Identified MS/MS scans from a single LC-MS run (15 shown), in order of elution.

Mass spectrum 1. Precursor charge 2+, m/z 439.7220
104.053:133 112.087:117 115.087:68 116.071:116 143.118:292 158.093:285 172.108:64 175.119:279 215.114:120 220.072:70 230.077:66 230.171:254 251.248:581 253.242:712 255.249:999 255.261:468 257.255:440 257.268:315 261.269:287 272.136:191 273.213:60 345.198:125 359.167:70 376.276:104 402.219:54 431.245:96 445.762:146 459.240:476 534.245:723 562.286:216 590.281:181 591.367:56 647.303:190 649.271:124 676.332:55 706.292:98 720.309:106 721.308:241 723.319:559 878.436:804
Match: [TMT6plex]-DGGMGGR - 0.99
Modifications: a TMT 6/10/11-plex tag on the N-terminus
Chemical formula: C31[13C]4H60N11[15N]O12S
Order not shown by the fragments: none
Fragment assignments:
m/z 878.44: p
m/z 534.25: y6
m/z 459.24: b3
m/z 158.09: y1-NH3
m/z 175.12: y1
m/z 230.17: intact tag
m/z 562.29: a4
m/z 272.14: y3-NH3
m/z 647.30: b5
m/z 590.28: b4
m/z 104.05: imm M
m/z 345.20: b1
m/z 215.11: y2-NH3
m/z 112.09: imm R-NH3
m/z 431.25: a3
m/z 402.22: b2

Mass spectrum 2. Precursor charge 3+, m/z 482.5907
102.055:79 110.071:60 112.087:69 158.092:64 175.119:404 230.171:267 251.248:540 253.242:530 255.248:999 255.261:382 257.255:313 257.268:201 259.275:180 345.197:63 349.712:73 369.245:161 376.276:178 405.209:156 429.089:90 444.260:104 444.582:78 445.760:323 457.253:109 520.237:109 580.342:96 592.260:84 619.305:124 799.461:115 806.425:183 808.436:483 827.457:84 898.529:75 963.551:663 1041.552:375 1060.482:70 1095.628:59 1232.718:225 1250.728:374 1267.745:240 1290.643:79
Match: [TMT6plex]-RPNETVDTER - 0.98
Modifications: a TMT 6/10/11-plex tag on the N-terminus
Chemical formula: C56[13C]4H101N18[15N]O22
Order not shown by the fragments: P2-T5, T8-E9
Fragment assignments:
m/z 175.12: y1
m/z 1041.55: b7
m/z 230.17: intact tag
m/z 405.21: y3
m/z 619.31: y5
m/z 799.46: a5
m/z 520.24: y4
m/z 580.34: b3-NH3
m/z 827.46: b5
m/z 102.06: imm E
m/z 1060.48: y9
m/z 112.09: imm R-NH3
m/z 158.09: y1-NH3

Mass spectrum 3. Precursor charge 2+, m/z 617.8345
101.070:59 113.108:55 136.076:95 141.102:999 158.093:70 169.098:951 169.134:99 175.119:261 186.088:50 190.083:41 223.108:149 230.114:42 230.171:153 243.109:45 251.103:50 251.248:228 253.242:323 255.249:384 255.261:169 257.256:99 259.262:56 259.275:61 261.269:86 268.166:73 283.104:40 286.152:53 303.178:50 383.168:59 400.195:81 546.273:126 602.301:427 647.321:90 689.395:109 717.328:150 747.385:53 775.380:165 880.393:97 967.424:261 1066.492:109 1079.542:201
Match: [TMT6plex]-NSDTQIATR - 0.90
Modifications: a TMT 6/10/11-plex tag on the N-terminus
Chemical formula: C47[13C]4H88N15[15N]O19
Order not shown by the fragments: N1-D3, I6-T8
Fragment assignments:
m/z 175.12: y1
m/z 775.38: b5
m/z 230.17: intact tag
m/z 546.27: b3
m/z 689.40: y6
m/z 647.32: b4
m/z 158.09: y1-NH3
m/z 101.07: imm Q
m/z 747.39: a5

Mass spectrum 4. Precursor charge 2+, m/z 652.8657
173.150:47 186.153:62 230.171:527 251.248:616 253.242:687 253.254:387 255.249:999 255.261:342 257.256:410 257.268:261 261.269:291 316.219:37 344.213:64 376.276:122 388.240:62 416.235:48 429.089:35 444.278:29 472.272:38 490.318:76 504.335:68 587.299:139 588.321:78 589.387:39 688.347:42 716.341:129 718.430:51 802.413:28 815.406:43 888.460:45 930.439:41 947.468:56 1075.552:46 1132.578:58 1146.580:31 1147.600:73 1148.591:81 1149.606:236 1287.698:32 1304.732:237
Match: [TMT6plex]-NQDEVNK[TMT6plex] - 0.90
Modifications: a TMT 6/10/11-plex tag on the N-terminus and a TMT 6/10/11-plex tag on K7
Chemical formula: C49[13C]8H95N13[15N]2O19
Order not shown by the fragments: none
Fragment assignments:
m/z 230.17: intact tag
m/z 587.30: b3
m/z 716.34: b4
m/z 376.28: y1
m/z 490.32: y2
m/z 344.21: b1
m/z 718.43: y4
m/z 815.41: b5
m/z 688.35: a4
m/z 589.39: y3
m/z 472.27: b2
m/z 316.22: a1
m/z 444.28: a2

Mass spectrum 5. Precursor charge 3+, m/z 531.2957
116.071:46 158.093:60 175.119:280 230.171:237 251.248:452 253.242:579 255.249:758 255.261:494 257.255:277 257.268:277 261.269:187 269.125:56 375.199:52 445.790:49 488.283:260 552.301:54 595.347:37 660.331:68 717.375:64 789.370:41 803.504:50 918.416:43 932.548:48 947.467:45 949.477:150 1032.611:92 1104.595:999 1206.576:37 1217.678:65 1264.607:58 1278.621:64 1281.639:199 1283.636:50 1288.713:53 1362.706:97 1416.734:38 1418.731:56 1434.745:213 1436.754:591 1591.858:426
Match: [TMT6plex]-SK[TMT6plex]EEGDIAER - 0.99
Modifications: a TMT 6/10/11-plex tag on the N-terminus and a TMT 6/10/11-plex tag on K2
Chemical formula: C61[13C]8H116N16[15N]2O24
Order not shown by the fragments: S1-K2, G5-D6
Fragment assignments:
m/z 1104.60: b6
m/z 175.12: y1
m/z 488.28: y4
m/z 230.17: intact tag
m/z 660.33: y6
m/z 1217.68: b7
m/z 158.09: y1-NH3
m/z 1288.71: b8
m/z 375.20: y3
m/z 803.50: b3
m/z 932.55: b4
m/z 918.42: y8
m/z 789.37: y7

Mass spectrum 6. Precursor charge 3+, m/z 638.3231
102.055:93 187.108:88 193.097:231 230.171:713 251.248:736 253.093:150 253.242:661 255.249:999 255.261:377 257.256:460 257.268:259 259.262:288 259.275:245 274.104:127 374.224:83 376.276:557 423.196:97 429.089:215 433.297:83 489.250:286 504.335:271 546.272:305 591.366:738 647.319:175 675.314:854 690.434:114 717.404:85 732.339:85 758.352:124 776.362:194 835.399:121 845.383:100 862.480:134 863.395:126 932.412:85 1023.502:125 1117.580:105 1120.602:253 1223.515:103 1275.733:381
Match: [TMT6plex]-SGDGETSSTGDVSQK[TMT6plex] - 0.99
Modifications: a TMT 6/10/11-plex tag on the N-terminus and a TMT 6/10/11-plex tag on K15
Chemical formula: C71[13C]8H131N19[15N]2O33
Order not shown by the fragments: S1-G2, S8-T9, G10-D11
Fragment assignments:
m/z 675.31: b5
m/z 591.37: y3
m/z 230.17: intact tag
m/z 376.28: y1
m/z 546.27: b4
m/z 489.25: b3
m/z 504.34: y2
m/z 776.36: b6
m/z 647.32: a5
m/z 862.48: y6
m/z 274.10: internal-TGD
m/z 863.40: b7
m/z 758.35: b6-H2O
m/z 835.40: a7
m/z 690.43: y4
m/z 1223.52: b11
m/z 845.38: b7-H2O
m/z 102.06: imm E
m/z 932.41: b8-H2O
m/z 374.22: b2

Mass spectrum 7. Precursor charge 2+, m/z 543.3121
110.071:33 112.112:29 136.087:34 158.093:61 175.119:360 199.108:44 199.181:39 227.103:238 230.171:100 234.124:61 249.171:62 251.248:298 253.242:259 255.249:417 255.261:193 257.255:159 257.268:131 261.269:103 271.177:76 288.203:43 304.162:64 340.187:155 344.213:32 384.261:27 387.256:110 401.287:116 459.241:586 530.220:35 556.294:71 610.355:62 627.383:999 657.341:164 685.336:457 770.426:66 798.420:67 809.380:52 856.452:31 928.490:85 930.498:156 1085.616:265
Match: [TMT6plex]-GGDPEIIR - 0.99
Modifications: a TMT 6/10/11-plex tag on the N-terminus
Chemical formula: C44[13C]4H81N12[15N]O15
Order not shown by the fragments: G1-G2
Fragment assignments:
m/z 627.38: y5
m/z 459.24: b3
m/z 685.34: b5
m/z 175.12: y1
m/z 1085.62: p
m/z 227.10: internal-PE
m/z 657.34: a5
m/z 340.19: internal-PEI
m/z 401.29: y3
m/z 230.17: intact tag
m/z 271.18: y2-NH3
m/z 556.29: b4
m/z 798.42: b6
m/z 770.43: a6
m/z 610.36: y5-NH3
m/z 158.09: y1-NH3
m/z 199.11: internal-PE-CO
m/z 288.20: y2
m/z 344.21: b2
m/z 384.26: y3-NH3

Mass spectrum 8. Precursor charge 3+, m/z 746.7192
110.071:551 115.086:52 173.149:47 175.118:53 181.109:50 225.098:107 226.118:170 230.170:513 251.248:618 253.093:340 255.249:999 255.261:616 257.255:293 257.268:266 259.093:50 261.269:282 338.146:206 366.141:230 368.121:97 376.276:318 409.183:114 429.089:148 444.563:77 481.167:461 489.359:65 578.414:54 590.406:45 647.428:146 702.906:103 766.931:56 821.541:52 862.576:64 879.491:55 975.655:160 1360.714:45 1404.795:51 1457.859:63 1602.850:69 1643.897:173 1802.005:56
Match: [Acetyl]-ADHDPQQGEQDLEK[TMT6plex]K[TMT6plex] - 0.99
Modifications: acetylation on the N-terminus, a TMT 6/10/11-plex tag on K14 and a TMT 6/10/11-plex tag on K15
Chemical formula: C89[13C]8H154N24[15N]2O34
Order not shown by the fragments: A1-H3, P5-Q6, G8-D11, E13-K14
Fragment assignments:
m/z 110.07: imm H
m/z 230.17: intact tag
m/z 481.17: b4
m/z 376.28: y1
m/z 366.14: b3
m/z 338.15: a3
m/z 1643.90: y10-NH3
m/z 975.66: y4
m/z 702.91: y8 2+
m/z 368.12: internal-DHD
m/z 862.58: y3
m/z 766.93: y9 2+
m/z 879.49: y11 2+
m/z 1404.80: y8

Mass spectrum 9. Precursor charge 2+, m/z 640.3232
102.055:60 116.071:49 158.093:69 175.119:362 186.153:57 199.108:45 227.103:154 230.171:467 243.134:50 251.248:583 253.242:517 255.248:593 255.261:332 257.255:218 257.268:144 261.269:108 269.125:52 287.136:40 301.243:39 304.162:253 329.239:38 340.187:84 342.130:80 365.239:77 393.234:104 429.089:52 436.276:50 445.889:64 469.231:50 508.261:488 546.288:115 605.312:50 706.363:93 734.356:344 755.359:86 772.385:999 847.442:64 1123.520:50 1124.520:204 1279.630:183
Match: [TMT6plex]-YDPELEER - 0.99
Modifications: a TMT 6/10/11-plex tag on the N-terminus
Chemical formula: C53[13C]4H87N12[15N]O20
Order not shown by the fragments: none
Fragment assignments:
m/z 772.39: y6
m/z 508.26: b2
m/z 230.17: intact tag
m/z 175.12: y1
m/z 734.36: b4
m/z 304.16: y2
m/z 1279.63: p
m/z 227.10: internal-PE
m/z 546.29: y4
m/z 393.23: b1
m/z 706.36: a4
m/z 755.36: y6-NH3
m/z 340.19: internal-PEL
m/z 342.13: internal-DPE
m/z 365.24: a1
m/z 158.09: y1-NH3
m/z 847.44: b5
m/z 102.06: imm E
m/z 243.13: internal-EL
m/z 469.23: internal-PELE
m/z 605.31: b3
m/z 199.11: internal-PE-CO
m/z 287.14: y2-NH3

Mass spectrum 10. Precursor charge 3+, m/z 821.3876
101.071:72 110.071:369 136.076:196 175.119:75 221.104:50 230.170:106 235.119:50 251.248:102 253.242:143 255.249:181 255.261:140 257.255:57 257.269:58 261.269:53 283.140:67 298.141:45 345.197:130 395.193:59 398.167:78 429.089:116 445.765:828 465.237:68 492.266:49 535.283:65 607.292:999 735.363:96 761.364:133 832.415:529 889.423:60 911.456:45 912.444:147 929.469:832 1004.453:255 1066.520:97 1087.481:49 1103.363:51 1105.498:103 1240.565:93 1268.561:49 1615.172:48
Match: [TMT6plex]-DFDPGQDTYQHPPAESSSVR - 0.99
Modifications: a TMT 6/10/11-plex tag on the N-terminus
Chemical formula: C103[13C]4H157N28[15N]O38
Order not shown by the fragments: P4-G5, A14-E15, S16-V19
Fragment assignments:
m/z 607.29: b3
m/z 929.47: y9
m/z 832.42: y8
m/z 110.07: imm H
m/z 1004.45: b7
m/z 136.08: imm Y
m/z 912.44: y9-NH3
m/z 761.36: b5
m/z 345.20: b1
m/z 230.17: intact tag
m/z 1105.50: b8
m/z 1066.52: y10
m/z 735.36: y7
m/z 1240.57: a9
m/z 398.17: internal-DPGQ
m/z 175.12: y1
m/z 101.07: imm Q
m/z 465.24: y9 2+
m/z 283.14: internal-PGQ
m/z 535.28: y5
m/z 889.42: b6
m/z 395.19: internal-PPAE
m/z 235.12: internal-HP
m/z 1087.48: b8-H2O
m/z 492.27: b2
m/z 1268.56: b9
m/z 298.14: internal-PAE
m/z 911.46: y9-H2O

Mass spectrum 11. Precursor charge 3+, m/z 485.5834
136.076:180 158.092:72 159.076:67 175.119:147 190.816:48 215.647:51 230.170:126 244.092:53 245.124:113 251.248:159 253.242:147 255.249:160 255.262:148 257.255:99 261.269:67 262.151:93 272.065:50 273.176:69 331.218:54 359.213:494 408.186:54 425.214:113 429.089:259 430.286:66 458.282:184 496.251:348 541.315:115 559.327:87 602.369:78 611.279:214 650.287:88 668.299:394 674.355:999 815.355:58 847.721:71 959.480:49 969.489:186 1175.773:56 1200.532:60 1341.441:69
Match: [TMT6plex]-EVTDIGDAYSR - 0.99
Modifications: a TMT 6/10/11-plex tag on the N-terminus
Chemical formula: C59[13C]4H100N15[15N]O23
Order not shown by the fragments: none
Fragment assignments:
m/z 674.36: b4
m/z 359.21: b1
m/z 668.30: y6
m/z 496.25: y4
m/z 611.28: y5
m/z 458.28: b2
m/z 136.08: imm Y
m/z 175.12: y1
m/z 230.17: intact tag
m/z 541.32: b3-H2O
m/z 245.12: y2-NH3
m/z 425.21: y3
m/z 262.15: y2
m/z 650.29: y6-H2O
m/z 559.33: b3
m/z 158.09: y1-NH3
m/z 430.29: a2
m/z 331.22: a1
m/z 408.19: y3-NH3
m/z 244.09: internal-GDA
m/z 959.48: b7

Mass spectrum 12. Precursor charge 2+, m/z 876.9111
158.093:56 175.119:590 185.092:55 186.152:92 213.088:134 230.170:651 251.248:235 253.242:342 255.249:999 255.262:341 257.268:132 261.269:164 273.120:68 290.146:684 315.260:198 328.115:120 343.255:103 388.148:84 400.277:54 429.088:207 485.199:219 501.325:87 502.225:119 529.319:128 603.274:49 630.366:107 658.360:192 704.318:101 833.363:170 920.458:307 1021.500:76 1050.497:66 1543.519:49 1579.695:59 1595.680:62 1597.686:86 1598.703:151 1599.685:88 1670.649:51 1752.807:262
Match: [TMT6plex]-LGEEFDETTPDDR - 0.99
Modifications: a TMT 6/10/11-plex tag on the N-terminus
Chemical formula: C71[13C]4H114N17[15N]O30
Order not shown by the fragments: F5-D6, P10-D11
Fragment assignments:
m/z 290.15: y2
m/z 230.17: intact tag
m/z 175.12: y1
m/z 920.46: b6
m/z 1752.81: p
m/z 485.20: y4-NH3
m/z 315.26: a1
m/z 658.36: b4
m/z 833.36: y7
m/z 213.09: internal-PD
m/z 529.32: b3
m/z 328.12: internal-PDD
m/z 502.23: y4
m/z 630.37: a4
m/z 343.26: b1
m/z 704.32: y6
m/z 501.33: a3
m/z 388.15: y3-NH3
m/z 273.12: y2-NH3
m/z 158.09: y1-NH3
m/z 185.09: internal-PD-CO
m/z 400.28: b2
m/z 603.27: y5

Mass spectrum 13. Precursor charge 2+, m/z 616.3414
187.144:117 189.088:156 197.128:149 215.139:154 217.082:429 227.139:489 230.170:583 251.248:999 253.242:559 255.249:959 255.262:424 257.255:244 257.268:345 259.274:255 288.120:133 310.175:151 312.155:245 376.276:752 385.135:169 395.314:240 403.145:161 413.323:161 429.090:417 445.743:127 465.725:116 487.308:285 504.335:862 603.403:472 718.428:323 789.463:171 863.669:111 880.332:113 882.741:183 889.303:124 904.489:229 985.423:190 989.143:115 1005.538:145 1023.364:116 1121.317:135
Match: [Acetyl]-ALTDADVQK[TMT6plex] - 0.99
Modifications: acetylation on the N-terminus and a TMT 6/10/11-plex tag on K9
Chemical formula: C50[13C]4H91N12[15N]O19
Order not shown by the fragments: A1-L2
Fragment assignments:
m/z 504.34: y2
m/z 376.28: y1
m/z 230.17: intact tag
m/z 227.14: b2
m/z 603.40: y3
m/z 718.43: y4
m/z 487.31: y2-NH3
m/z 904.49: y6
m/z 789.46: y5
m/z 403.15: internal-TDAD
m/z 310.18: b3-H2O
m/z 1005.54: y7
m/z 288.12: internal-TDA

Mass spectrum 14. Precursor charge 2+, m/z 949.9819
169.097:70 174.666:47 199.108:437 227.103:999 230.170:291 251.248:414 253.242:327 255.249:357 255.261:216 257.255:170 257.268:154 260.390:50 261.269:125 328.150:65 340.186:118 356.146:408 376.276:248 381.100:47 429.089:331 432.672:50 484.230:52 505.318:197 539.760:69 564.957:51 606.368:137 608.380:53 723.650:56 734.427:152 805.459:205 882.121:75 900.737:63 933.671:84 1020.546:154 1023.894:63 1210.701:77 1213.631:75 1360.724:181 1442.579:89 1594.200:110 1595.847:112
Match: [Acetyl]-AAPEEPELSQAQTEK[TMT6plex] - 0.90
Modifications: acetylation on the N-terminus and a TMT 6/10/11-plex tag on K15
Chemical formula: C78[13C]4H132N19[15N]O31
Order not shown by the fragments: A1-L8, S9-Q10
Fragment assignments:
m/z 230.17: intact tag
m/z 376.28: y1
m/z 805.46: y5
m/z 505.32: y2
m/z 1020.55: y7
m/z 734.43: y4
m/z 606.37: y3

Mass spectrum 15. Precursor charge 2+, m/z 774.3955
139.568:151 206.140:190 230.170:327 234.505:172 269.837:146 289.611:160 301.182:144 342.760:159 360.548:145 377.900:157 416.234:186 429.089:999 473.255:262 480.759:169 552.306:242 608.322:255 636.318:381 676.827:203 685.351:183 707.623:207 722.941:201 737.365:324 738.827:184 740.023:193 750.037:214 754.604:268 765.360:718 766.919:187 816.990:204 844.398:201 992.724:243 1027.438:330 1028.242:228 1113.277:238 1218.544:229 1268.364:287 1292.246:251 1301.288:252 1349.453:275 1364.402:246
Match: [TMT6plex]-ADGYEPPIQETV - 0.90
Modifications: a TMT 6/10/11-plex tag on the N-terminus
Chemical formula: C66[13C]4H107N14[15N]O24
Order not shown by the fragments: A1-D2, P6-V12
Fragment assignments:
m/z 765.36: b5
m/z 636.32: b4
m/z 230.17: intact tag
m/z 737.37: a5
m/z 473.26: b3
m/z 608.32: a4
m/z 844.40: b6-H2O
m/z 416.23: b2

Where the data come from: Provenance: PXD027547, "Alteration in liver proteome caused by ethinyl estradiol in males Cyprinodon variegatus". In terms of species, the sample is from Cyprinodon variegatus. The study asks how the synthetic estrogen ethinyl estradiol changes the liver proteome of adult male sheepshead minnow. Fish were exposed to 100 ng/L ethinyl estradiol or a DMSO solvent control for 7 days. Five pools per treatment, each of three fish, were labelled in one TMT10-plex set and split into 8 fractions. Liver proteins extracted in urea/thiourea/CHAPS by sonication, acetone precipitated, trypsin digested, TMT10-plex labelled, pooled, high-pH reversed-phase fractionated into 8 fractions; nanoLC (EASY-nLC) ESI-MS/MS on LTQ Orbitrap Elite. Sample details: run type: fraction series; material: liver; sex: male; TMT mix: 5 ethinyl estradiol 100 ng/L pools and 5 solvent control (DMSO) pools; time: 7 days exposure. Protease for the digest: trypsin. The spectra were recorded on LTQ Orbitrap Elite.